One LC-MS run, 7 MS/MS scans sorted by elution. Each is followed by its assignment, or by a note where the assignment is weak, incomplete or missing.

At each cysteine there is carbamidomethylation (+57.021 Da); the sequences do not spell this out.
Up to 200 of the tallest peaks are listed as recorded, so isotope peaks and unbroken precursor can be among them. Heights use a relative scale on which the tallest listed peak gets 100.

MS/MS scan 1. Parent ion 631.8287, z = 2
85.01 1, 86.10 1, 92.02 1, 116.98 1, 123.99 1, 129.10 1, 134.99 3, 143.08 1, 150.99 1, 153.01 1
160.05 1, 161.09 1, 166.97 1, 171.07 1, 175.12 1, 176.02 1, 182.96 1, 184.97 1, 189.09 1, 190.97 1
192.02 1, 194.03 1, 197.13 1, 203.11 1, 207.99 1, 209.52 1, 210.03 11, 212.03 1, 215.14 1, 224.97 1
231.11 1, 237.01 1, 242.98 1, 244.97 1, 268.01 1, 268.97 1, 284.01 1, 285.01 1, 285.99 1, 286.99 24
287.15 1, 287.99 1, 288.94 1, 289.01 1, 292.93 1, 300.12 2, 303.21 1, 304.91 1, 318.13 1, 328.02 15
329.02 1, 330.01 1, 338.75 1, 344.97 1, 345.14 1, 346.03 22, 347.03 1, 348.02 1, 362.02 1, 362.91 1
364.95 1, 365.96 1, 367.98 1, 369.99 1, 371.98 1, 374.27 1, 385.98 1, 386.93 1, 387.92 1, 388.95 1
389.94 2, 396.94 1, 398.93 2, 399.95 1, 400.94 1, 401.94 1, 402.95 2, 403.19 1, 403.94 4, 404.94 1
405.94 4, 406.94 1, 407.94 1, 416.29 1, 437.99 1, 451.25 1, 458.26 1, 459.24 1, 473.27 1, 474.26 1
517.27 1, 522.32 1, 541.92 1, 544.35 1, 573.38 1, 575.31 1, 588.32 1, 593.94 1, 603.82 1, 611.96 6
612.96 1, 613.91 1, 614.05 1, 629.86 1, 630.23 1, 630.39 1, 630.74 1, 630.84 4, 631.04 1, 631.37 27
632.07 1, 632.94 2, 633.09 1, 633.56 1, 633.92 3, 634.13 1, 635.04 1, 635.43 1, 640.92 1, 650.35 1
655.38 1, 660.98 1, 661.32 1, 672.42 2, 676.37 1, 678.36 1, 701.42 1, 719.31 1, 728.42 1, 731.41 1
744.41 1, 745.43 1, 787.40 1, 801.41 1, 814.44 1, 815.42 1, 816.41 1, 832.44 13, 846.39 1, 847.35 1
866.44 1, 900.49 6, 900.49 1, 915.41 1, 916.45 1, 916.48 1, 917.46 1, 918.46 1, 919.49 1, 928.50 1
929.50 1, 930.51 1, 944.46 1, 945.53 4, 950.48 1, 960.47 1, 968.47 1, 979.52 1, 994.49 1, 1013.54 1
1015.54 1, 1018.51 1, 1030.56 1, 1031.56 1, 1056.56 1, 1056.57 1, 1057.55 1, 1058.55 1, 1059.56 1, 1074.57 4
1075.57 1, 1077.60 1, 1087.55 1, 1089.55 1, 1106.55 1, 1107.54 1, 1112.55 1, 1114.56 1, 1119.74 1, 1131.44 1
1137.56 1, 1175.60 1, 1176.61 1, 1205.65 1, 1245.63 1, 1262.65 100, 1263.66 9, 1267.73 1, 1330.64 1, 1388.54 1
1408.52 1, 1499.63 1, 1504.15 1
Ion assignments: Imm-L/I (86.10); a2 (161.09); b2-H2O (171.07); y1 (175.12); b3-H2O (300.12); y2 (303.21); b3 (318.13); y7++ (473.27); y4 (544.35); y5-NH3 (655.38); y5 (672.42); b6 (719.31); y6-NH3 (815.42); y6 (832.44); b7 (847.35); y7-NH3 (928.50); y7 (945.53); y8-H2O (1056.56); y8-NH3 (1057.55); y8 (1074.57); y8 iso1 (1075.57); p (1262.65); p iso1 (1263.66)
Interpretation: STEICQQLKR - 90%
Modified residues: only the fixed ones
Theoretical neutral mass: 1261.6449 Da
Matched intensity: 43%
Bonds covered: 8 of 9
Species: Pseudomonas fluorescens
Order not fixed by the main ion series: S1-T2

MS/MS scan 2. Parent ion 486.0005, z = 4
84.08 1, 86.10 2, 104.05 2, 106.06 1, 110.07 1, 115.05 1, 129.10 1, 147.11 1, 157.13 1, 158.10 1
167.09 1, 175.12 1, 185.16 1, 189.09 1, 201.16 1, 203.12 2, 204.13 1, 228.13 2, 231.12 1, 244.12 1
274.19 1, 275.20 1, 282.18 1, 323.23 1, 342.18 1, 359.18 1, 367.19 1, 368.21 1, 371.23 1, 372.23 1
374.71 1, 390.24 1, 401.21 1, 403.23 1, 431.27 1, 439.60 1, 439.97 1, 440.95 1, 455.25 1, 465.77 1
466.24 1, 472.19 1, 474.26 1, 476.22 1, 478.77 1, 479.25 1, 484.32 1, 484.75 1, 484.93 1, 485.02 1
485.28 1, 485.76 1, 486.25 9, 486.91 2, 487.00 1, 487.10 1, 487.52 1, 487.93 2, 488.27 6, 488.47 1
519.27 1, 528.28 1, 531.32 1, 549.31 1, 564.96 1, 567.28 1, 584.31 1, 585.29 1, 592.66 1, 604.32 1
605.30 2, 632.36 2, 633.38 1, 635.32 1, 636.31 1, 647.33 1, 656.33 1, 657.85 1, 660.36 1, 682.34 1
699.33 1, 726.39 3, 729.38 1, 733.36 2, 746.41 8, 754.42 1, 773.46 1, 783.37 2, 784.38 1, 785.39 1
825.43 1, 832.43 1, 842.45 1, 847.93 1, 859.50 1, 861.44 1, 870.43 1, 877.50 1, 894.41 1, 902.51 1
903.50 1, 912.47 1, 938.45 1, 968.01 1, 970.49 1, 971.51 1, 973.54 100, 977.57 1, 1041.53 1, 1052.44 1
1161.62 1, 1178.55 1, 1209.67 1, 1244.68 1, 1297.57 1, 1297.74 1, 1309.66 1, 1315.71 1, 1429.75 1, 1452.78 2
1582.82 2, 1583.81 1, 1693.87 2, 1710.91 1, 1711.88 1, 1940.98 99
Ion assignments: Imm-K-NH3 (84.08); Imm-L/I (86.10); Imm-M (104.05); Imm-H (110.07); y1 (175.12); a2 (203.12); a2 iso1 (204.13); b2 (231.12); y2 (274.19); b3 (359.18); y3 (403.23); y13+++ (528.28); y4 (531.32); y11++ (657.85); y12++ (726.39); y6 (773.46); y7 (902.51); b11 (1297.57); y13 (1582.82); y13 iso1 (1583.81); y14-NH3 (1693.87); p (1940.98)
Interpretation: MVQMHANAREEIKEVR - 60%; other - 40%

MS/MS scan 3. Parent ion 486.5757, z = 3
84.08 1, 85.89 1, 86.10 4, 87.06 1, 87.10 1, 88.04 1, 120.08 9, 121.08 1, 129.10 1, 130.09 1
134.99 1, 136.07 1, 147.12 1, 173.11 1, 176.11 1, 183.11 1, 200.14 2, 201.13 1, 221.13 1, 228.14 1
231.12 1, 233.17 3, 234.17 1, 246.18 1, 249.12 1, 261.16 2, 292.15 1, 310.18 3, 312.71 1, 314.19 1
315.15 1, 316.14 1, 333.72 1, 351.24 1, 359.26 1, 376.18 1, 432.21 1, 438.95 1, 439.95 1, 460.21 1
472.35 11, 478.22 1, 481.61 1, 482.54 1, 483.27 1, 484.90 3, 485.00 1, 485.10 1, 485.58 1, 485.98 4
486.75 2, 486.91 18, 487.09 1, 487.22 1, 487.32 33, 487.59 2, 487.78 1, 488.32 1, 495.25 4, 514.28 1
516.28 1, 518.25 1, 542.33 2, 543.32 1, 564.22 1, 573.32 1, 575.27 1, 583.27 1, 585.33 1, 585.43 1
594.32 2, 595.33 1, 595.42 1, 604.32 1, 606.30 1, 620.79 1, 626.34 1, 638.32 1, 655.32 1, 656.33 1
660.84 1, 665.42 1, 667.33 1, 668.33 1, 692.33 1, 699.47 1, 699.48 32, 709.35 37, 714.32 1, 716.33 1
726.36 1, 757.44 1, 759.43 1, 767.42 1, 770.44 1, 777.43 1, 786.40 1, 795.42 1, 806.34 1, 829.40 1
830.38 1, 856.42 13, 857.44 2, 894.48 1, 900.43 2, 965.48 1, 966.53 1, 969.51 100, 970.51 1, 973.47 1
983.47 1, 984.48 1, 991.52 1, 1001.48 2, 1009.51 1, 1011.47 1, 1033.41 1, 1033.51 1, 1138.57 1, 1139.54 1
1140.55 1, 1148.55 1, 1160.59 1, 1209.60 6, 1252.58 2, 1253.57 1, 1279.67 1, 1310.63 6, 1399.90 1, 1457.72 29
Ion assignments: Imm-K-NH3 (84.08); Imm-L/I (86.10); Imm-F (120.08); Imm-F iso1 (121.08); y1-H2O (129.10); Imm-Y (136.07); y1 (147.12); a2 (221.13); b2-H2O (231.12); b2 (249.12); y2 (310.18); b5 (564.22); y5 (667.33); y5 iso1 (668.33); y6-H2O (777.43); y6 (795.42); y7 (894.48); y8-H2O (991.52); y8 (1009.51); b9 (1033.51); y9 (1138.57); b10 (1148.55); y10 (1209.60); y11 (1310.63); p (1457.72)
Interpretation: FTAEDVKEIDYK - 90%
Modified residues: none
Theoretical neutral mass: 1456.7086 Da
Matched intensity: 18%
Bonds covered: 10 of 11
Species: Pseudomonas fluorescens
Order not fixed by the main ion series: E8-I9

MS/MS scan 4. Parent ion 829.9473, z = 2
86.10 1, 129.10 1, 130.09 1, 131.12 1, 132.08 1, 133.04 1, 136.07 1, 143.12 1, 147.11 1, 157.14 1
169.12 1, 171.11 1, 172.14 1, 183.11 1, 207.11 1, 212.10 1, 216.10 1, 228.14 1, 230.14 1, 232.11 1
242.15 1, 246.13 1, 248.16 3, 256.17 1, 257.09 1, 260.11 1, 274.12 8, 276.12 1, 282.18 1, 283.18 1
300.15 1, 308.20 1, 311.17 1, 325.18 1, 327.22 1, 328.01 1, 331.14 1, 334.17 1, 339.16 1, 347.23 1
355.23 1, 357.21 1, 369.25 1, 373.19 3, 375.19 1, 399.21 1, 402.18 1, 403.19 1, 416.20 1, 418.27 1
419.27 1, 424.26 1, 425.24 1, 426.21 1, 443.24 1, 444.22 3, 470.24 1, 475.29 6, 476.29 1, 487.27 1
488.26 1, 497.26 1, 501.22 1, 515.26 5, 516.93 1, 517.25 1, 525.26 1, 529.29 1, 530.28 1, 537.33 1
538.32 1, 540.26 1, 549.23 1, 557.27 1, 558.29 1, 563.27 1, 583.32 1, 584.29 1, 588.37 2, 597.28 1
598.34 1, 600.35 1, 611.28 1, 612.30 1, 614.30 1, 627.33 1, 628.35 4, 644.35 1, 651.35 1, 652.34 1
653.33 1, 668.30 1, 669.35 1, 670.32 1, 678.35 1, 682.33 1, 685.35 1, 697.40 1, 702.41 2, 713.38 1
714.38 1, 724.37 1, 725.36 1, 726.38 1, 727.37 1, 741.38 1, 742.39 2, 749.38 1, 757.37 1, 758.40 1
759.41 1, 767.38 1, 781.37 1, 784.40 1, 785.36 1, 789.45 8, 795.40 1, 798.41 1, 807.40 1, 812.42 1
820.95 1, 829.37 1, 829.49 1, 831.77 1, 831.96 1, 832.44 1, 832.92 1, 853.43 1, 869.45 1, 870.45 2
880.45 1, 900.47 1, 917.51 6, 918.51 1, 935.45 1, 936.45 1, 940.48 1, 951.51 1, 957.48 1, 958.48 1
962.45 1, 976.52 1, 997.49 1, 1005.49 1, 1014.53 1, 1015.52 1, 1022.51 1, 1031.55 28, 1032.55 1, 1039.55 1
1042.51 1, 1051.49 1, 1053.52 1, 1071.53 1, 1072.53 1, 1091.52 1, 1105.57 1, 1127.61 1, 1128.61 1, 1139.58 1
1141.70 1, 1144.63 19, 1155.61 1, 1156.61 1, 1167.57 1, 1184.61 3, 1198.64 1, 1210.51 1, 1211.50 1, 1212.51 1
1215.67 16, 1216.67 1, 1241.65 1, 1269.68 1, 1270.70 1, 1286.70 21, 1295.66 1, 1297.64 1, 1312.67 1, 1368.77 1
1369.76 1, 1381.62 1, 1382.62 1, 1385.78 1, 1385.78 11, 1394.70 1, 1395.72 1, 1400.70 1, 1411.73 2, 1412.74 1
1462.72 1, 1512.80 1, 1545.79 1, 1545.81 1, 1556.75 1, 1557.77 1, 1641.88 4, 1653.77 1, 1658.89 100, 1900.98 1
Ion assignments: Imm-L/I (86.10); y1-H2O (129.10); Imm-C(cam) (133.04); internal VA-CO (143.12); y1 (147.11); internal VA (171.11); internal QS (216.10); internal LN (228.14); internal VAA (242.15); a2 (246.13); y2 (248.16); internal AAL (256.17); b2 (274.12); internal CVA (331.14); y3 (347.23); internal VAAL (355.23); b3 (373.19); internal CVAA (402.18); y4 (418.27); y4 iso1 (419.27); y5 (475.29); y5 iso1 (476.29); b5 (515.26); y6 (588.37); a6 (600.35); b6 (628.35); y7 (702.41); b7-NH3 (725.36); b7 (742.39); y8 (789.45); p-H2O++ (820.95); b8-NH3 (853.43); b8 (870.45); y9-NH3 (900.47); y9 (917.51); y9 iso1 (918.51); b9 (957.48); b9 iso1 (958.48); y10-NH3 (1014.53); y10-NH3 iso1 (1015.52); y10 (1031.55); y10 iso1 (1032.55); b10-H2O (1053.52); b10 (1071.53); y11-NH3 (1127.61); y11-NH3 iso1 (1128.61); y11 (1144.63); b11-NH3 (1167.57); b11 (1184.61); y12-NH3 (1198.64); y12 (1215.67); y12 iso1 (1216.67); y13-NH3 (1269.68); y13 (1286.70); b13 (1312.67); y14 (1385.78); b14-NH3 (1394.70); b14 (1411.73); b14 iso1 (1412.74); b15 (1512.80); y15 (1545.81); p (1658.89)
Interpretation: ICVAALNQSNIGAVTK - 99%
Modified residues: only the fixed ones
Theoretical neutral mass: 1657.8821 Da
Matched intensity: 86%
Bonds covered: 15 of 15
Order not fixed by the main ion series: none

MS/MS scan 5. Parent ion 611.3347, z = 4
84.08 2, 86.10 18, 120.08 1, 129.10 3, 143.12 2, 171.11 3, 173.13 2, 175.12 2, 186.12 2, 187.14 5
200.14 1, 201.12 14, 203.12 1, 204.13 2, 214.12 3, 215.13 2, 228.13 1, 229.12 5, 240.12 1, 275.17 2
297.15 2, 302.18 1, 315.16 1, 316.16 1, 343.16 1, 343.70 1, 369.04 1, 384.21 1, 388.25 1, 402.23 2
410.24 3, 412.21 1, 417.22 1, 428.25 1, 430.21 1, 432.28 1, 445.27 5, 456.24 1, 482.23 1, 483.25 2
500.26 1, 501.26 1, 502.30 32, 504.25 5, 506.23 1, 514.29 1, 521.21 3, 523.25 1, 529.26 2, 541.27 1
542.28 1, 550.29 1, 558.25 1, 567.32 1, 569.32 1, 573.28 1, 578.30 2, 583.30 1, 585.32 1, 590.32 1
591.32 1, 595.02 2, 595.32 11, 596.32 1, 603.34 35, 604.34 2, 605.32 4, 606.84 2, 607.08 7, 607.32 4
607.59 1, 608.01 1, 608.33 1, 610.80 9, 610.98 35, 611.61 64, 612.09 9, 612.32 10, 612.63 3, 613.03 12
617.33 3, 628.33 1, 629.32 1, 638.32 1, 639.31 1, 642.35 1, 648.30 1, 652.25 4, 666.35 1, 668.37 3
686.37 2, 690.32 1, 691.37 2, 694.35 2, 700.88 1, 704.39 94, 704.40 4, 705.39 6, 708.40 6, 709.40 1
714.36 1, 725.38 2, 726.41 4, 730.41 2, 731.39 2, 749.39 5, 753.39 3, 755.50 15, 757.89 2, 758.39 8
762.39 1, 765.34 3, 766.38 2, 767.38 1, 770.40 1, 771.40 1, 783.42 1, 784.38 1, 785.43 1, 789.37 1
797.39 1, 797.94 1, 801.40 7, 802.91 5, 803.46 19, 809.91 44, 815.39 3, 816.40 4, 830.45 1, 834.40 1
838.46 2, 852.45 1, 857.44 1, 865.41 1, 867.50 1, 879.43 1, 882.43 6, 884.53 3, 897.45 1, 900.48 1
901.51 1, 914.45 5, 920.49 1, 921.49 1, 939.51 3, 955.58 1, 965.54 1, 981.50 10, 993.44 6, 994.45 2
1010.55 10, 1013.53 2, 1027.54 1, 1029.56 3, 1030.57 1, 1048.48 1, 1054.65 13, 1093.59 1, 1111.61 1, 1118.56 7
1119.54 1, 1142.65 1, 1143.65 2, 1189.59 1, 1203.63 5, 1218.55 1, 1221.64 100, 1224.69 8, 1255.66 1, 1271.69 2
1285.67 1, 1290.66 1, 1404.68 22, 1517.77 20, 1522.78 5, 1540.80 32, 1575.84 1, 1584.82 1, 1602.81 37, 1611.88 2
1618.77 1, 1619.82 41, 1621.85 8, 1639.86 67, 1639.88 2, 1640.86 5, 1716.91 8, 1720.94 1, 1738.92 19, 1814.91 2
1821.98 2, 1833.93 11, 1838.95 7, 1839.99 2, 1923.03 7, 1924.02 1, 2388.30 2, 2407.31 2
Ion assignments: Imm-K-NH3 (84.08); Imm-L/I (86.10); y1-H2O (129.10); internal LG-CO (143.12); internal LG (171.11); internal SL-CO (173.13); y2-H2O (186.12); internal SL (201.12); y2 (204.13); internal EV (229.12); y3 (275.17); y7++ (302.18); y4 (388.25); y9++ (402.23); y5-NH3 (428.25); y5 (445.27); b4-H2O (482.23); y6 (502.30); b5-H2O (595.32); b5-H2O iso1 (596.32); y7 (603.34); y7 iso1 (604.34); p-H2O++++ (606.84); p-NH3++++ (607.08); y14++ (666.35); y21+++ (686.37); y8 (704.39); y8 iso1 (705.39); b6-H2O (708.40); b6-H2O iso1 (709.40); b6 (726.41); b14-NH3++ (762.39); b7 (783.42); y9 (803.46); y17++ (830.45); b8-H2O (852.45); y10-H2O (884.53); b17++ (920.49); b9-H2O (965.54); b10-H2O (1093.59); b10 (1111.61); y13 (1203.63); b14-H2O (1522.78); b14 (1540.80); b15-H2O (1621.85); b15 (1639.86); b15 iso1 (1640.86); y18 (1716.91); b16-H2O (1720.94); b16 (1738.92); b17-H2O (1821.98); b17 (1839.99); b18-H2O (1923.03); b18-H2O iso1 (1924.02)
Interpretation: EQKNLLGSLQKGDEVVTTGGIAGK - 90%
Modified residues: none
Theoretical neutral mass: 2441.3126 Da
Matched intensity: 39%
Bonds covered: 14 of 23
Order not fixed by the main ion series: E1-K3, N4-L6, S8-Q10, G12-E14, G23-K24
Probably co-isolated: NLDLIMGCER (2+), giving b2 (228.13); b3 (343.16); b4 (456.24); y4 (521.21); y5 (652.25); y8 (993.44)

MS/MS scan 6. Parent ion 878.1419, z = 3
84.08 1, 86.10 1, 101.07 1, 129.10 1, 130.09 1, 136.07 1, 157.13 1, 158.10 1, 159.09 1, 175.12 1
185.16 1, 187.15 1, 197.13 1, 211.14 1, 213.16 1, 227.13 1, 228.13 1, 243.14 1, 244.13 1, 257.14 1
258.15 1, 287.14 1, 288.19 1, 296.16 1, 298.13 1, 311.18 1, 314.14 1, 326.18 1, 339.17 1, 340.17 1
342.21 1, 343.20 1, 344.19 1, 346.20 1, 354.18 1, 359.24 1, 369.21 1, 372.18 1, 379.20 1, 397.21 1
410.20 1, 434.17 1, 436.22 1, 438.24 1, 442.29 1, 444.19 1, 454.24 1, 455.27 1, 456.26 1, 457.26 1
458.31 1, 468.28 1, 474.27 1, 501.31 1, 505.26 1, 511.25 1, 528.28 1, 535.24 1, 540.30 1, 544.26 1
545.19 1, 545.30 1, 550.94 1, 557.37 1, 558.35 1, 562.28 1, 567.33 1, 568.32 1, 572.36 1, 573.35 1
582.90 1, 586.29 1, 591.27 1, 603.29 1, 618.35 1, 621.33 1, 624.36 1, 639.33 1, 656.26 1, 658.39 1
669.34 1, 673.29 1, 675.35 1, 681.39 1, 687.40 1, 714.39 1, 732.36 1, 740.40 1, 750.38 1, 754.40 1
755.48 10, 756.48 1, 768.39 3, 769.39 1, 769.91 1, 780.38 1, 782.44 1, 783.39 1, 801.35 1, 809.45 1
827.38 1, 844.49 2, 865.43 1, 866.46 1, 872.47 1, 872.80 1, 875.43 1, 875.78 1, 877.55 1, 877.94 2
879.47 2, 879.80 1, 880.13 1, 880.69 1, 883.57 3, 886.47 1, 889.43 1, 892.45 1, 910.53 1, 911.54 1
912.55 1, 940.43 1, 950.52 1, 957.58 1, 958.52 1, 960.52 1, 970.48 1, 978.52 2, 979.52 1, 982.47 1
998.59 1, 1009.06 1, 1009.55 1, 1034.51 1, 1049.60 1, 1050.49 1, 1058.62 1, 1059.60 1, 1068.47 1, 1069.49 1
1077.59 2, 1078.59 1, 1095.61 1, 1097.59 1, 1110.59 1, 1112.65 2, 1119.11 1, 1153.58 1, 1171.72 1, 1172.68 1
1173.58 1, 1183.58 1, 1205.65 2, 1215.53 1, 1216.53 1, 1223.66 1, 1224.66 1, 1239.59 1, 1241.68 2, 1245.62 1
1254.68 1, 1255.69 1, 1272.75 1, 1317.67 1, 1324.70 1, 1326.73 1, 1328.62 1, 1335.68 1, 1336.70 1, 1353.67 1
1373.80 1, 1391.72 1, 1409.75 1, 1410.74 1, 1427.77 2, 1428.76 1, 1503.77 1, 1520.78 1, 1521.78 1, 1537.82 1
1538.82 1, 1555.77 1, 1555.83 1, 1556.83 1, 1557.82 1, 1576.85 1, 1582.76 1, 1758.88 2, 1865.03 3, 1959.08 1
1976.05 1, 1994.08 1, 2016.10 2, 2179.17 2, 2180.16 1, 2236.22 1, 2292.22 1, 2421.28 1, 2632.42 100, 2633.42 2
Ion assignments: Imm-K-NH3 (84.08); Imm-W (159.09); y1 (175.12); a2 (197.13); b3 (296.16); internal LATG (343.20); y3 (359.24); b4-H2O (379.20); b4 (397.21); b5-H2O (436.22); y8++ (442.29); internal QWE (444.19); y4 (458.31); internal KEPL (468.28); b6 (511.25); y12++ (714.39); a8 (740.40); b8-H2O (750.38); y7 (755.48); y7 iso1 (756.48); b8 (768.39); b8 iso1 (769.39); b9 (865.43); b16++ (875.43); y8 (883.57); a10 (950.52); b10-H2O (960.52); b10 (978.52); b10 iso1 (979.52); y9 (998.59); a11 (1049.60); b11 (1077.59); b11 iso1 (1078.59); y10-NH3 (1095.61); y10 (1112.65); b12 (1205.65); y11-NH3 (1224.66); y11 (1241.68); b13 (1391.72); y12-H2O (1409.75); y12-NH3 (1410.74); y12 (1427.77); b14 (1520.78); b14 iso1 (1521.78); y13-H2O (1537.82); y13-H2O iso1 (1538.82); y13 (1555.83); y13 iso1 (1556.83); y16 (1865.03); y17-H2O (1976.05); y17 (1994.08); y19 (2179.17); y19 iso1 (2180.16); y20 (2236.22); p (2632.42); p iso1 (2633.42)
Interpretation: (pyro)-QLATGGKEPLVQWENDKPTVVALR - 90%
Modified residues: cyclisation to pyroglutamate on the N-terminus
Theoretical neutral mass: 2631.4021 Da
Matched intensity: 80%
Bonds covered: 18 of 23
Species: Pseudomonas fluorescens
Order not fixed by the main ion series: Q1-A3, P18-V20, A22-L23
Probably co-isolated: IVEIYGPESSGKTTLTLSVIAQAQK (3+), giving b2 (213.16); y4 (474.27); y5 (545.30); b5 (618.35); y6 (658.39); y8 (844.49); y10 (1058.62); y12 (1272.75); y13 (1373.80); y19 (1959.08); y20 (2016.10); y23 (2421.28)

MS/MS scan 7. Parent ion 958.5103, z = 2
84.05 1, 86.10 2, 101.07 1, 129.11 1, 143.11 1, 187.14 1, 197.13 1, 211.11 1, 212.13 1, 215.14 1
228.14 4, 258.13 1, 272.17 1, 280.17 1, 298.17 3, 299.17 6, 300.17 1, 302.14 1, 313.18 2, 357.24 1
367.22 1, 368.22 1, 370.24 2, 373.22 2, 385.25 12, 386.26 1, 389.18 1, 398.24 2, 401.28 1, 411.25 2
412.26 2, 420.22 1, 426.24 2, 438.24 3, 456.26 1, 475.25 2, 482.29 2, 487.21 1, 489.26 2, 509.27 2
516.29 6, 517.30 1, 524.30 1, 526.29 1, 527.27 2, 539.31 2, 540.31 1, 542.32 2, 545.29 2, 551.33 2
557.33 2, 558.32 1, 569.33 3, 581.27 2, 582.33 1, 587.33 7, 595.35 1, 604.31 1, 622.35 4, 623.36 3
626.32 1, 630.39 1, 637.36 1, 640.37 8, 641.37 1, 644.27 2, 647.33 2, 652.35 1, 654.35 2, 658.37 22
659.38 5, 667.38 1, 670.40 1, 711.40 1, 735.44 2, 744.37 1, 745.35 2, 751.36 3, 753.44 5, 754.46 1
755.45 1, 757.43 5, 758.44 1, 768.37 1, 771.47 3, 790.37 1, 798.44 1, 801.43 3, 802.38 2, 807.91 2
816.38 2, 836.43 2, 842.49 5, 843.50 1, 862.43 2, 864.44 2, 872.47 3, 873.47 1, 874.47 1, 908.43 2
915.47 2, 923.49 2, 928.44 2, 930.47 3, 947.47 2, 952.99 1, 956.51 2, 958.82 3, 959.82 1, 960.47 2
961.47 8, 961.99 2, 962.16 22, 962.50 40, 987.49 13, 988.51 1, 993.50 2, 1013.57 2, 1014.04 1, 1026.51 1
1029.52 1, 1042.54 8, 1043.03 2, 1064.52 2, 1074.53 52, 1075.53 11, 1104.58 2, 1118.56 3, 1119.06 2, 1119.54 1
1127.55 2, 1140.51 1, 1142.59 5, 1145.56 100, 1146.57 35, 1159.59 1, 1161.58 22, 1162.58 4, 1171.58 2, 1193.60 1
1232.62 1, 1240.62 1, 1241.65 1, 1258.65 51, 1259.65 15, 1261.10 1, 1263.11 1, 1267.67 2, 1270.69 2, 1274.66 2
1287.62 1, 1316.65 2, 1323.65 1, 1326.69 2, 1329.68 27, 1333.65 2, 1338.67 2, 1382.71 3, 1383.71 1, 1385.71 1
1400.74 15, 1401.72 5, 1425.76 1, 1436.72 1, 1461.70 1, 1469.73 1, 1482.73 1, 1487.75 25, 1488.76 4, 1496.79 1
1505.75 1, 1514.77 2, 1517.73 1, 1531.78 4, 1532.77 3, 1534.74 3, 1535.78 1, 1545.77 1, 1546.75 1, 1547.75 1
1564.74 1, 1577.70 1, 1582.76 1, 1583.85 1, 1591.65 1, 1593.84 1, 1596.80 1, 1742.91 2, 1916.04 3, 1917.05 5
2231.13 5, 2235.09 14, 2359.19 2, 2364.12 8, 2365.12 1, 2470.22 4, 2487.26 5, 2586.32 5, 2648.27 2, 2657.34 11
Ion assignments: Imm-L/I (86.10); a2 (187.14); b2-H2O (197.13); b2 (215.14); b3-H2O (298.17); y3-NH3 (368.22); y3 (385.25); y3 iso1 (386.26); b4-H2O (411.25); b5 (516.29); b5 iso1 (517.30); b6-H2O (569.33); b6 (587.33); b7-H2O (640.37); b7-H2O iso1 (641.37); b7 (658.37); b7 iso1 (659.38); y15++ (744.37); b8-H2O (753.44); y7 (757.43); y7 iso1 (758.44); b8 (771.47); b9 (842.49); y8 (872.47); y9 (987.49); y10 (1074.53); y10 iso1 (1075.53); y11-H2O (1127.55); y11 (1145.56); y11 iso1 (1146.57); b12 (1159.59); b13-H2O (1240.62); b13 (1258.65); b13 iso1 (1259.65); b14 (1329.68); b15-H2O (1382.71); b15-H2O iso1 (1383.71); b15 (1400.74); y15-H2O (1469.73); y15 (1487.75); y15 iso1 (1488.76); b16 (1531.78); b16 iso1 (1532.77)
Interpretation: LTTLSAALASDDVAAMPIR - 99%
Modified residues: none
Theoretical neutral mass: 1915.0085 Da
Matched intensity: 54%
Bonds covered: 14 of 18
Order not fixed by the main ion series: L1-T2, T3-L4, P17-R19

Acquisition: The sample under study is from Pseudomonas fluorescens. Cultures grown 24 h in BHI broth, pelleted; whole-cell lysates urea-denatured, cysteines alkylated with iodoacetamide, trypsin digested; nanoLC-MS/MS on TripleTOF 6600 with information-dependent acquisition, ProteinPilot search against UniProt P. fluorescens. Recorded for this sample: material: cells; medium: BHI broth; time: 24 h growth; extract: whole-cell lysate, tryptic digest. Proteins were subjected to digestion with trypsin. Acquisition was done on TripleTOF 6600.